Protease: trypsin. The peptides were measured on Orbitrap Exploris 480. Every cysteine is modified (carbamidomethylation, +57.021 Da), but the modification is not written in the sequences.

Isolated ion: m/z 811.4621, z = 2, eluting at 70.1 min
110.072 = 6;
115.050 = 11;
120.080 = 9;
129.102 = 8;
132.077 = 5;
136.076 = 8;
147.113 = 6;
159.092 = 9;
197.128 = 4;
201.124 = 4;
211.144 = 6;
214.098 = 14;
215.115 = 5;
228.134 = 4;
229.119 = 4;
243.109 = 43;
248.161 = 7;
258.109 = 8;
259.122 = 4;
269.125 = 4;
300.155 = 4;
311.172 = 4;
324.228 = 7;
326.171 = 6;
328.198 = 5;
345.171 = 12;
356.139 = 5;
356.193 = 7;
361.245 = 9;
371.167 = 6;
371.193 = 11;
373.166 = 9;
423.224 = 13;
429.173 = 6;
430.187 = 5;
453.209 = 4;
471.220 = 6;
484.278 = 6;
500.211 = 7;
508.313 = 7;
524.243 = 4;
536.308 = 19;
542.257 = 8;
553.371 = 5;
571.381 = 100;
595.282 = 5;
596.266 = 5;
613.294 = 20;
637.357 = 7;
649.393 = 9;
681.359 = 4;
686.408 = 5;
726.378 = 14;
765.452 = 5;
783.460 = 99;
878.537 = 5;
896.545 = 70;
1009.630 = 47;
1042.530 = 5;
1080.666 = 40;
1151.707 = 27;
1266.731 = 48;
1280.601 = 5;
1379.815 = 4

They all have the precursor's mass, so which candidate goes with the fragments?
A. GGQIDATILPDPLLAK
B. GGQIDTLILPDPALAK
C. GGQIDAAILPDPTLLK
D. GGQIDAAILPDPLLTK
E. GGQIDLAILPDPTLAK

D, which is GGQIDAAILPDPLLTK. b and y ions matched to peaks: 10 for A, 8 for B, 17 for C, 19 for D and 8 for E.

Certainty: firm
Fragment annotation: 571.381 is y5 | 783.460 is y7 | 896.545 is y8 | 1266.731 is y12 | 1009.630 is y9 | 243.109 is b3 | 1080.666 is y10 | 1151.707 is y11 | 613.294 is b7 | 536.308 is int(PDPLL) | 726.378 is b8 | 423.224 is int(LPDP) | 371.193 is int(IDAA) | 115.050 is b2 | 361.245 is y3 | 258.109 is int(DAA) | 542.257 is b6 | 129.102 is y1-H2O | 637.357 is int(PDPLLT) | 356.193 is b4 | 324.228 is int(ILP) | 248.161 is y2 | 147.113 is y1 | 211.144 is int(LP) | 471.220 is b5 | 326.171 is int(LPD) | 595.282 is b7-H2O | 553.371 is y5-H2O | 878.537 is y8-H2O | 215.115 is a3 | 328.198 is a4 | 686.408 is y6 | 596.266 is b7-NH3 | 765.452 is y7-H2O | 300.155 is int(IDA) | 1379.815 is y13 | 201.124 is int(ID-CO) | 229.119 is int(ID) | 524.243 is b6-H2O | 453.209 is b5-H2O